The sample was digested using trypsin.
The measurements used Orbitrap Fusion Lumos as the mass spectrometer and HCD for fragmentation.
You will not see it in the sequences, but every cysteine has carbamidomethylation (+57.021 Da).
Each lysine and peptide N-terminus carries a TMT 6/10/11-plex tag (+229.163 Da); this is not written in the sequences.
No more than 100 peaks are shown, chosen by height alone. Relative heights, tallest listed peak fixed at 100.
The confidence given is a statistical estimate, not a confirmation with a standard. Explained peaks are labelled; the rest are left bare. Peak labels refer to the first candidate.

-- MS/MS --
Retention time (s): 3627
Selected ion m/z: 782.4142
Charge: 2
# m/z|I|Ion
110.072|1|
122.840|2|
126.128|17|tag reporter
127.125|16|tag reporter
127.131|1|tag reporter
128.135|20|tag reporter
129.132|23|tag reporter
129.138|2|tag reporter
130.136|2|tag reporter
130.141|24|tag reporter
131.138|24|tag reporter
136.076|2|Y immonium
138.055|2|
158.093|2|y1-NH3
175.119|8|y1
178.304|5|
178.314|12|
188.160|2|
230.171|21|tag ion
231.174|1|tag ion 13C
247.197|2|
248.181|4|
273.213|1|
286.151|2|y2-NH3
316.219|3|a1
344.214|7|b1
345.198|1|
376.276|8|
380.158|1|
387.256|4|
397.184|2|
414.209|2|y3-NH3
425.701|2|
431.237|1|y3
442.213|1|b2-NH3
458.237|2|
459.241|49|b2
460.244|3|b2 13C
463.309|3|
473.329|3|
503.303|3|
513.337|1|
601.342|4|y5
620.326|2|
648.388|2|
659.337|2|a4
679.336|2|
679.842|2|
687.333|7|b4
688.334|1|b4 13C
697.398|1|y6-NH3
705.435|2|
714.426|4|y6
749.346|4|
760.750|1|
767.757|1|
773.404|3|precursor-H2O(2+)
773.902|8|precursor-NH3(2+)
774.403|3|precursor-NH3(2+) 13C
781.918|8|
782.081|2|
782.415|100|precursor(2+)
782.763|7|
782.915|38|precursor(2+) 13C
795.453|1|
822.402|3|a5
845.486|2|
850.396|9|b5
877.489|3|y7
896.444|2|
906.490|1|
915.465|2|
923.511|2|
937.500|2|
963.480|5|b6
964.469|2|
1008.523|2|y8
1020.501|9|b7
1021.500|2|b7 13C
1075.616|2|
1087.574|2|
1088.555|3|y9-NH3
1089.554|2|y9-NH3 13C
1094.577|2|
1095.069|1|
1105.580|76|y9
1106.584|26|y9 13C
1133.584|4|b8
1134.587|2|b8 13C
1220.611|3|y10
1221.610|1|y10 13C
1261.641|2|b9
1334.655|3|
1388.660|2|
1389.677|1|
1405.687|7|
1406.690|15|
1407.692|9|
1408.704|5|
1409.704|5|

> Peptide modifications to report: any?
No, nothing to report.

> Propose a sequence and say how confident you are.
{"NDPMYLGLQQR": "99%"}

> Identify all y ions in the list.
y1, y3, y5, y6, y7, y8, y9 and y10.

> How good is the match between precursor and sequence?
The theoretical m/z is 782.4112, which gives an error of +3.9 ppm.